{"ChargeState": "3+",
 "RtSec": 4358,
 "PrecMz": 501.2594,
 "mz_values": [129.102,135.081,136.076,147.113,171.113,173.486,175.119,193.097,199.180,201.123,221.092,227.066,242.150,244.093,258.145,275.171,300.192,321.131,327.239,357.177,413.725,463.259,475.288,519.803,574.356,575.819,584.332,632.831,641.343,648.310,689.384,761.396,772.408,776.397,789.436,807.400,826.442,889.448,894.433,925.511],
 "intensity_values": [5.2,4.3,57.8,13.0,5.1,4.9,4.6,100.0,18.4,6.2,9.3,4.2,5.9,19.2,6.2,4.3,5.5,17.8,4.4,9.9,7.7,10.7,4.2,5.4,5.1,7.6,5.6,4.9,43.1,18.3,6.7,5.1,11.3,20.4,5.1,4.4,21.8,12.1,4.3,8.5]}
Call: GYDQIVHDVSLQK
Confidence: almost certain
Elemental formula: C66H104N18O22
Bonds covered: 9 of 12
Protein: 1-deoxy-D-xylulose-5-phosphate synthase (dxs, O81954)
Protein positions: 484-496
Taxon: Chlamydomonas reinhardtii
Measured neutral mass: 1500.756 Da
Order not shown by the fragments: G1-Y2, D3-Q4, S10-L11
Peak assignments: 129.102 is y1-H2O; 136.076 is Imm-Y; 147.113 is y1; 193.097 is a2; 201.123 is int SL; 221.092 is b2; 242.150 is int QI; 244.093 is int DQ; 258.145 is y2-NH3; 275.171 is y2; 300.192 is int VSL; 357.177 is int DQI; 413.725 is y7++; 463.259 is y8++; 475.288 is y4; 519.803 is y9++; 574.356 is y5; 632.831 is y11-NH3++; 641.343 is y11++; 689.384 is y6; 826.442 is y7; 925.511 is y8

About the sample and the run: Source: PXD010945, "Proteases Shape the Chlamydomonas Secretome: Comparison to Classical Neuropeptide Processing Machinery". Sample: Chlamydomonas reinhardtii. The digestion used trypsin. Tandem mass spectra were obtained on Orbitrap Fusion.